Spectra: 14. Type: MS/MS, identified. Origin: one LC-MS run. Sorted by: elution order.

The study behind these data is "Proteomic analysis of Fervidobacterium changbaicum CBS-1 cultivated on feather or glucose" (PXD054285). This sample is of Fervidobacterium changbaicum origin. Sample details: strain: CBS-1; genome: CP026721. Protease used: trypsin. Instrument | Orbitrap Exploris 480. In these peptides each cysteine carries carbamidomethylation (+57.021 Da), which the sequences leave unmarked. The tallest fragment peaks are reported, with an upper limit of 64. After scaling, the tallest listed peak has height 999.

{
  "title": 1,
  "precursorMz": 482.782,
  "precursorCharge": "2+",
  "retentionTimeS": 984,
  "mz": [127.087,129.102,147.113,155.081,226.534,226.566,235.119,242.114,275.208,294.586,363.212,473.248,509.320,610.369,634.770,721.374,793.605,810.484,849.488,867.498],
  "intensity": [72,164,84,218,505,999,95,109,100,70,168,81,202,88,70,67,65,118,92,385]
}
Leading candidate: PGSITPHKK, 99%
Intensity explained: 48% | Cleavages seen: 7 of 8 | Species: Fervidobacterium changbaicum | Neutral mass: 963.549 Da
Peaks accounted for: 127.09 a2; 129.10 y1-H2O; 147.11 y1; 155.08 b2; 242.11 b3; 275.21 y2; 363.21 int(PHK); 509.32 y4; 610.37 y5; 810.48 y7; 849.49 y8-H2O; 867.50 y8

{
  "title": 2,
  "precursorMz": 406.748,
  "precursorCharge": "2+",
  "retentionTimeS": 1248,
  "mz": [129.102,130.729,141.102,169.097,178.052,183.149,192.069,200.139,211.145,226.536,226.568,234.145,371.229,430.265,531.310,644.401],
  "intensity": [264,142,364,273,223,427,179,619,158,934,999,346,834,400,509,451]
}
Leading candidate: APITPVSK, 99%
Intensity explained: 57% | Cleavages seen: 5 of 7 | Species: Fervidobacterium changbaicum | Neutral mass: 811.481 Da | Cleavage: one end was not made by the enzyme
Peaks accounted for: 129.10 y1-H2O; 141.10 a2; 169.10 b2; 183.15 int(PI-CO); 211.15 int(PI); 234.15 y2; 371.23 y7^2; 430.27 y4; 531.31 y5; 644.40 y6

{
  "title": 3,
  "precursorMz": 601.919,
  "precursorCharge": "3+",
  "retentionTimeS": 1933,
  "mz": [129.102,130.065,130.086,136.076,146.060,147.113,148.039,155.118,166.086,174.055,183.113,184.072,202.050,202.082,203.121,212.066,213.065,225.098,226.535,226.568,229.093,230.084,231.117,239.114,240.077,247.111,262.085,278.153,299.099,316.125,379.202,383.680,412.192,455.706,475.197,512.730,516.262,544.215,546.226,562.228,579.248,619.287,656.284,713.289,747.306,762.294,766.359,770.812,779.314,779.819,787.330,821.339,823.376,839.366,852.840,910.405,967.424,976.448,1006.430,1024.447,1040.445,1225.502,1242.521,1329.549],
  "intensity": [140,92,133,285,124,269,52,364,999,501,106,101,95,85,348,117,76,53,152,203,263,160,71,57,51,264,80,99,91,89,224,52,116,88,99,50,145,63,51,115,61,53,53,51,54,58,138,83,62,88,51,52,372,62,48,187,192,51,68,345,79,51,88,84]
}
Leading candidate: VM(ox)NNSW(diox)GGSGYSHTMK, 90%
Intensity explained: 54% | Cleavages seen: 13 of 15 | Species: Fervidobacterium changbaicum | Neutral mass: 1802.735 Da
Peaks accounted for: 129.10 y1-H2O; 130.09 y1-NH3; 136.08 imm Y; 147.11 y1; 183.11 b2-CH4SO; 184.07 int(NS-H2O); 202.08 int(NS); 225.10 int(SH); 229.09 int(NN); 239.11 int(HT); 247.11 b2; 262.09 int(M(ox)N); 278.15 y2; 316.13 int(NNS); 379.20 y3; 383.68 y6^2; 412.19 y7^2; 455.71 y8^2; 475.20 b4; 512.73 y10^2; 516.26 y4; 544.22 b5-H2O; 562.23 b5; 762.29 b6-H2O; 766.36 y6; 770.81 y14-NH3^2; 779.31 y14^2; 779.82 y14^2 M+1; 823.38 y7; 852.84 y15^2; 910.41 y8; 967.42 y9; 1006.43 y10-H2O; 1024.45 y10; 1225.50 y11-NH3; 1242.52 y11; 1329.55 y12

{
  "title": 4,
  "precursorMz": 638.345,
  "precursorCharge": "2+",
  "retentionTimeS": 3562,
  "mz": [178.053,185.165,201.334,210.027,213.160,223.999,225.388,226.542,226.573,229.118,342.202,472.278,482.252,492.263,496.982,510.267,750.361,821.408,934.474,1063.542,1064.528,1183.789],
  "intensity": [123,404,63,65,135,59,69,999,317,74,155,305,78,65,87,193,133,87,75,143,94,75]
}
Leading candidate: IVELAYDPQ(deam)VK, 95%
Intensity explained: 38% | Cleavages seen: 5 of 10 | Species: Fervidobacterium changbaicum | Neutral mass: 1274.675 Da
Peaks accounted for: 185.17 a2; 213.16 b2; 342.20 b3; 472.28 y4; 750.36 y6; 821.41 y7; 934.47 y8; 1063.54 y9

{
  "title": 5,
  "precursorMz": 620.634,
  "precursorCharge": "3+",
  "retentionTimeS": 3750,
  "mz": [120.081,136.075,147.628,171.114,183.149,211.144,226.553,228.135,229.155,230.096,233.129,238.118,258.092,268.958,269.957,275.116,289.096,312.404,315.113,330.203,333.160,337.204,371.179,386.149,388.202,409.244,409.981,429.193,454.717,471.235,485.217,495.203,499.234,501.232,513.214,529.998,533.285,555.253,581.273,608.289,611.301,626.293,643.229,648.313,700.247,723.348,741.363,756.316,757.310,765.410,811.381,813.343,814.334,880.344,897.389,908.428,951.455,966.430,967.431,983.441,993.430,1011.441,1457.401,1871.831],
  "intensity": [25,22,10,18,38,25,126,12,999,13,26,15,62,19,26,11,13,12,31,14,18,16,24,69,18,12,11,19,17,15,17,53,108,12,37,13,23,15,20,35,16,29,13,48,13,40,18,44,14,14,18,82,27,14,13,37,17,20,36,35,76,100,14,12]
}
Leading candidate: TGKFM(ox)IAADPYDGGLMR as its M+1 isotope, 90%
Intensity explained: 8% | Cleavages seen: 5 of 16 | Species: Fervidobacterium changbaicum | Neutral mass: 1858.880 Da (M+1 peak)
Peaks accounted for: 120.08 imm F; 136.08 imm Y; 454.72 y8^2; 533.29 y5; 581.27 b5; 648.31 y6; 811.38 y7; 908.43 y8; 951.46 b9

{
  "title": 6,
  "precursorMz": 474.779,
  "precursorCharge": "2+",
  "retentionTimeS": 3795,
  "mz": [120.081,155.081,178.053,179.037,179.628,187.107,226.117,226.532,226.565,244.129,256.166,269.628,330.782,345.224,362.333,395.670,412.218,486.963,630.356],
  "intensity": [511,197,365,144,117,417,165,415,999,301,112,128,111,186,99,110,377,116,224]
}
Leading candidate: VGVAPLPAGPA, 90%
Intensity explained: 27% | Cleavages seen: 4 of 10 | Species: Fervidobacterium changbaicum | Neutral mass: 947.543 Da | Cleavage: one end was not made by the enzyme
Peaks accounted for: 187.11 y2; 226.12 y3-H2O; 244.13 y3; 256.17 b3; 412.22 y5

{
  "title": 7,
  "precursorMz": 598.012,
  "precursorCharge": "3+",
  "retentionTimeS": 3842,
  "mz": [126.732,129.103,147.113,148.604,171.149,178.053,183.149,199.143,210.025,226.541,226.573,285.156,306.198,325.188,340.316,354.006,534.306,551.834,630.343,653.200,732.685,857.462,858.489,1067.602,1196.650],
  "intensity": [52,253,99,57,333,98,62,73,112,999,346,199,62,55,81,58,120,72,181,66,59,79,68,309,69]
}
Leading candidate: VVNGLLEPINLPEKEK, 90%
Intensity explained: 45% | Cleavages seen: 6 of 15 | Species: Fervidobacterium changbaicum | Neutral mass: 1791.014 Da | Cleavage: one end was not made by the enzyme
Peaks accounted for: 129.10 y1-H2O; 147.11 y1; 171.15 a2; 199.14 b2; 285.16 int(NGL); 325.19 int(PIN); 534.31 y9^2; 630.34 y5; 857.46 y7; 1067.60 y9; 1196.65 y10

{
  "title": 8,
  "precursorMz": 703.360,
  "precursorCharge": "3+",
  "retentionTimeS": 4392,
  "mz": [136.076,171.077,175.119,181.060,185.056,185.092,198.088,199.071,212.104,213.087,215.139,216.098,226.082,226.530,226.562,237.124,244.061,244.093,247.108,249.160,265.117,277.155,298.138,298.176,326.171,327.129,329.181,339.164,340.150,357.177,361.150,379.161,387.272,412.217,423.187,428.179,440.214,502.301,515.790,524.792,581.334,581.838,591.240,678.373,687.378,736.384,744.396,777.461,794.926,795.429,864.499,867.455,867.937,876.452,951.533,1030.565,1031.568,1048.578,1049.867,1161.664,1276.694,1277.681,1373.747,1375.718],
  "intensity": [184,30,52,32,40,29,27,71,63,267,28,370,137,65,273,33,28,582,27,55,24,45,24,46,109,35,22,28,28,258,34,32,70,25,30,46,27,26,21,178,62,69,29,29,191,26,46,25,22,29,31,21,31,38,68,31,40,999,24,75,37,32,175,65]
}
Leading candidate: NEIYTNPDIPSSFKDVIR, 99%
Intensity explained: 84% | Cleavages seen: 14 of 17 | Species: Fervidobacterium changbaicum | Neutral mass: 2107.058 Da | Cleavage: one end was not made by the enzyme
Peaks accounted for: 136.08 imm Y; 175.12 y1; 185.09 int(PS); 212.10 int(NP); 213.09 int(PD); 216.10 a2; 226.08 b2-H2O; 237.12 int(YT-CO); 244.09 b2; 247.11 int(YT-H2O); 249.16 int(IY-CO); 265.12 int(YT); 277.16 int(IY); 298.18 int(IPS); 326.17 int(PDI); 327.13 int(NPD); 329.18 a3; 339.16 b3-H2O; 340.15 b3-NH3; 357.18 b3; 361.15 int(YTN-H2O); 379.16 int(YTN); 387.27 y3; 428.18 int(TNPD); 440.21 int(NPDI); 502.30 y4; 515.79 y9-H2O^2; 524.79 y9^2; 581.33 y10^2; 581.84 y10^2 M+1; 678.37 y12-H2O^2; 687.38 y12^2; 744.40 y13^2; 777.46 y6; 794.93 y14^2; 795.43 y14^2 M+1; 864.50 y7; 867.46 y15-H2O^2; 867.94 y15-NH3^2; 876.45 y15^2; 951.53 y8; 1030.57 y9-H2O; 1048.58 y9; 1161.66 y10; 1276.69 y11; 1373.75 y12

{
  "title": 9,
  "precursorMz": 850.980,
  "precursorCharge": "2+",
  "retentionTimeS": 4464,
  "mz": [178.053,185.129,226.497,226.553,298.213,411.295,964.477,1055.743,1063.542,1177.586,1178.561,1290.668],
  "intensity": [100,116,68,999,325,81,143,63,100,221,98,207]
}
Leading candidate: AILILNVESSNAVTTR, 90%
Intensity explained: 47% | Cleavages seen: 6 of 15 | Neutral mass: 1699.945 Da | Cleavage: one end was not made by the enzyme
Peaks accounted for: 185.13 b2; 298.21 b3; 411.30 b4; 964.48 y9; 1063.54 y10; 1177.59 y11; 1290.67 y12

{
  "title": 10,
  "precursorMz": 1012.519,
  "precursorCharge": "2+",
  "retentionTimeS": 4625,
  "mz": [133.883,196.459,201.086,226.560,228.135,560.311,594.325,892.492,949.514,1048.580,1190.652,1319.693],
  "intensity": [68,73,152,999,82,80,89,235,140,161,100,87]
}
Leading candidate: LEHTIANLGVAAENLTAAES, 90%
Intensity explained: 43% | Cleavages seen: 7 of 19 | Neutral mass: 2023.023 Da | Cleavage: one end was not made by the enzyme
Peaks accounted for: 228.14 int(GVA); 560.31 b11^2; 594.33 b5; 892.49 b8; 949.51 b9; 1048.58 b10; 1190.65 b12; 1319.69 b13

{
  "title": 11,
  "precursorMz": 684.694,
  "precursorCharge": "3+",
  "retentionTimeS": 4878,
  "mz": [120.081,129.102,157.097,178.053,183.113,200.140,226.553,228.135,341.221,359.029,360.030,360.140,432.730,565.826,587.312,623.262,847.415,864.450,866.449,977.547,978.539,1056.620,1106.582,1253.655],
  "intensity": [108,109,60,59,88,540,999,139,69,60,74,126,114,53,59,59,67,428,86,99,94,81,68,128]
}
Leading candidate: NLLTEEVFELPYNTNKK, 90%
Intensity explained: 55% | Cleavages seen: 6 of 16 | Species: Fervidobacterium changbaicum | Neutral mass: 2051.060 Da | Cleavage: one end was not made by the enzyme
Peaks accounted for: 120.08 imm F; 129.10 y1-H2O; 200.14 a2; 228.14 b2; 341.22 b3; 360.14 int(TEE); 432.73 y7^2; 587.31 y5-NH3; 847.42 y7-NH3; 864.45 y7; 977.55 y8; 1106.58 y9; 1253.66 y10

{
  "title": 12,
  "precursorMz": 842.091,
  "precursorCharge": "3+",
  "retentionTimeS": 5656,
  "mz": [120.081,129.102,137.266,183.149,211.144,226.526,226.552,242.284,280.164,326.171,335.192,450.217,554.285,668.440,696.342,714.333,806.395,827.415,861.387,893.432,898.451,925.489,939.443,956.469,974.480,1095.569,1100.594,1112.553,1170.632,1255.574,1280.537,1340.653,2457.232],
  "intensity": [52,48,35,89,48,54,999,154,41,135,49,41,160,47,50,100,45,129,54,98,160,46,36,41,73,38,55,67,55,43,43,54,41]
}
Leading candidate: ASAAQTTTEIPIDIDVALYTN(deam)STK, 90%
Intensity explained: 35% | Cleavages seen: 9 of 23 | Species: Fervidobacterium changbaicum | Neutral mass: 2523.251 Da
Peaks accounted for: 129.10 y1-H2O; 326.17 int(PID); 335.19 y3; 450.22 y4; 554.29 int(PIDID); 714.33 y6; 827.42 y7; 861.39 b9; 898.45 y8; 956.47 b10-H2O; 974.48 b10; 1112.55 y10; 1340.65 y12

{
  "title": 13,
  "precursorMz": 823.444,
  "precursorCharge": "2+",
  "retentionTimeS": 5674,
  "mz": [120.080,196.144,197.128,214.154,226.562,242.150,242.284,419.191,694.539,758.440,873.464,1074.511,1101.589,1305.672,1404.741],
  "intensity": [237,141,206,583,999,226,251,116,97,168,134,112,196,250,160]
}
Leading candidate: QIVGFDIDIANELAK, 90%
Intensity explained: 53% | Cleavages seen: 5 of 14 | Species: Fervidobacterium changbaicum | Neutral mass: 1644.873 Da | Cleavage: one end was not made by the enzyme
Peaks accounted for: 120.08 imm F; 214.15 a2; 242.15 b2; 419.19 int(VGFD); 758.44 y7; 873.46 y8; 1101.59 y10; 1305.67 y12; 1404.74 y13

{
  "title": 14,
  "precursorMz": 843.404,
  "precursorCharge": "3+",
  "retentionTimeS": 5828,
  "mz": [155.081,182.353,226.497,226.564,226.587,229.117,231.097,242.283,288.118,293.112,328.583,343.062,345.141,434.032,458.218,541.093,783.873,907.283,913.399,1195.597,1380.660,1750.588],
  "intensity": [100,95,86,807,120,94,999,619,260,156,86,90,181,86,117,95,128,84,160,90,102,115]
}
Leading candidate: TDANGVAHFPAIDAGEYEVIIGGPD, 90%
Intensity explained: 49% | Cleavages seen: 7 of 24 | Species: Fervidobacterium changbaicum | Neutral mass: 2527.190 Da | Cleavage: one end was not made by the enzyme
Peaks accounted for: 155.08 int(GP); 229.12 int(ID); 231.10 y2; 288.12 b3; 293.11 int(EY); 345.14 y4; 458.22 y5; 783.87 b16^2; 913.40 b9; 1380.66 b14